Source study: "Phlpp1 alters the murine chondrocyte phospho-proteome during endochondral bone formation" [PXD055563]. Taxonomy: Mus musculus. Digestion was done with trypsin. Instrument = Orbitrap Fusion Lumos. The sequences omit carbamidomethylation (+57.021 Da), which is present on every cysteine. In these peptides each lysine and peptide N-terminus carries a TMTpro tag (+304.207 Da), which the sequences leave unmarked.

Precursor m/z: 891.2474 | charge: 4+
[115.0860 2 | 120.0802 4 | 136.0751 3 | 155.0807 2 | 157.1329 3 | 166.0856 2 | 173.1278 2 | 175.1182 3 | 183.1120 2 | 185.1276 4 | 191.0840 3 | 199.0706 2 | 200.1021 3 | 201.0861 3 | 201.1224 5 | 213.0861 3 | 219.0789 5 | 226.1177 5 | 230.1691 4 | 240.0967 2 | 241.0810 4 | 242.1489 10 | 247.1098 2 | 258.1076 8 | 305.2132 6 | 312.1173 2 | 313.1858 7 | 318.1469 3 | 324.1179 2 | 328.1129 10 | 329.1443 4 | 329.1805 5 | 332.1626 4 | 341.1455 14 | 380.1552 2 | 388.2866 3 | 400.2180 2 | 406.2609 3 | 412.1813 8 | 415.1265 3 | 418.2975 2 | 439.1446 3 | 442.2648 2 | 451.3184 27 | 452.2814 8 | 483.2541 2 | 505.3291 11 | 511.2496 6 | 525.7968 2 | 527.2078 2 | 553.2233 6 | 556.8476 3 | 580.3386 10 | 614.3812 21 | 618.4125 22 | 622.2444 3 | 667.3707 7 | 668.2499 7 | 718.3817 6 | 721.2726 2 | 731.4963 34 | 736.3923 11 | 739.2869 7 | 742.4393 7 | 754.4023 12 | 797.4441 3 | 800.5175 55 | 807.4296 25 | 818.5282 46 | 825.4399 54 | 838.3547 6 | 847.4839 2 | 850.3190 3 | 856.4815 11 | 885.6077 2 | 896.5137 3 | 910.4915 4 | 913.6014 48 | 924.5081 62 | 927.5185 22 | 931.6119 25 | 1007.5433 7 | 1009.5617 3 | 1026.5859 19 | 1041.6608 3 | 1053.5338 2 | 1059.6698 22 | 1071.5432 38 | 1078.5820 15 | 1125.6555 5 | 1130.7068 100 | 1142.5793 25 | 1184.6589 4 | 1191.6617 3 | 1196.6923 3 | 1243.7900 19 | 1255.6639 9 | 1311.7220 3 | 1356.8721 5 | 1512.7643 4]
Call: TVLLSLQALLAAAEPDDPQDAVVANQYK, near certain
PTMs: only the fixed ones; Chemical formula: C147[13C]14H263N35[15N]4O50; Calculated mass: 3560.9587 Da; Precursor error: +0.5 ppm; Share of listed intensity explained: 60%; Source protein: Ubiquitin-conjugating enzyme E2 K (Ube2k, P61087); Organism: Mus musculus; Stretches of unproven order: A11-Q19
Peak annotations:
immonium Y	136.0751
int. AL-28	157.1329
int. LS-28	173.1278
int. LS-18	183.1120
int. AL	185.1276
int. QA	200.1021
int. AE	201.0861
int. LS	201.1224
int. PD	213.0861
int. PQ	226.1177
int. LQ	242.1489
whole tag	305.2132
int. LQA	313.1858
int. PDD	328.1129
int. SLQ	329.1805
int. DPQ	341.1455
int. SLQA	400.2180
b1	406.2609
int. PQDA	412.1813
int. LSLQ	442.2648
y1	451.3184
b2	505.3291
int. PQDAV	511.2496
int. PDDPQ	553.2233
y2	614.3812
b3	618.4125
int. PDDPQD	668.2499
b4	731.4963
y3	742.4393
b5-18	800.5175
b5	818.5282
y4	856.4815
y5-17	910.4915
b6-18	913.6014
y5	927.5185
b6	931.6119
y6-17	1009.5617
y6	1026.5859
b7-18	1041.6608
b7	1059.6698
y7	1125.6555
b8	1130.7068
y8	1196.6923
b9	1243.7900
y9	1311.7220
b10	1356.8721